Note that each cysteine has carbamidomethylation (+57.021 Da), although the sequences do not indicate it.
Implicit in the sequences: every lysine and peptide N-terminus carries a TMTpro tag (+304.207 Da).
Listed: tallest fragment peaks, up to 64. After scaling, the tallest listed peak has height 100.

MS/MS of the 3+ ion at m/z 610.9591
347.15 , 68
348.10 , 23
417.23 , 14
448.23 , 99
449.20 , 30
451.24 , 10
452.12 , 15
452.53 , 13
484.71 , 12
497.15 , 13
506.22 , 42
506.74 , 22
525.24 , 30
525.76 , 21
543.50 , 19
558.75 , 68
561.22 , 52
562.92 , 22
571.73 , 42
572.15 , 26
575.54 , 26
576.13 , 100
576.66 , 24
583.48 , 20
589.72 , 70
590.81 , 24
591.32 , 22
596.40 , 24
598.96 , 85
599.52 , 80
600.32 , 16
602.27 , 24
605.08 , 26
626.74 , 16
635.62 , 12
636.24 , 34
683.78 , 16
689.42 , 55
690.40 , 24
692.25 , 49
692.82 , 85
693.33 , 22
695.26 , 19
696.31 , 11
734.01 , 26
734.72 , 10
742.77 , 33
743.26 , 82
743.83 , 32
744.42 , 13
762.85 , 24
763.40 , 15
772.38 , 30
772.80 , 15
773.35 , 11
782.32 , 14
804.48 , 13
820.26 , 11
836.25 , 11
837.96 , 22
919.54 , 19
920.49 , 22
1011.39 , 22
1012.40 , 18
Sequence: FAGDSGDGMQLTGDR
Est. probability: 0.99
PTMs: only the fixed ones
Formula: C69[13C]7H120N20[15N]2O28S
Monoisotopic mass: 1829.8539 Da
Cleavages seen: 7 of 14
Precursor neutral mass: 1829.855 Da
Ions assigned:
347.15,y3
448.23,y4
449.20,y4 iso1
506.22,b8^2+
525.24,y10^2+
561.22,y5
571.73,b9^2+
605.08,parent-H2O^3+
626.74,y12^2+ or b10-H2O^2+
636.24,b10^2+
689.42,y6
692.82,b11^2+
695.26,b4
743.26,b12^2+
782.32,b5
1011.39,b8

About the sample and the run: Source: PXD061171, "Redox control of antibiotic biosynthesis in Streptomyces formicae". In terms of species, the sample is from Streptomyces formicae. Recorded for this sample: material: whole-cell biomass; medium: SFM agar; time: 5 days growth. Proteins were subjected to digestion with trypsin. Mass spectrometer Orbitrap Eclipse, fragmentation CID. Expect fragment mass errors of up to 0.5 m/z.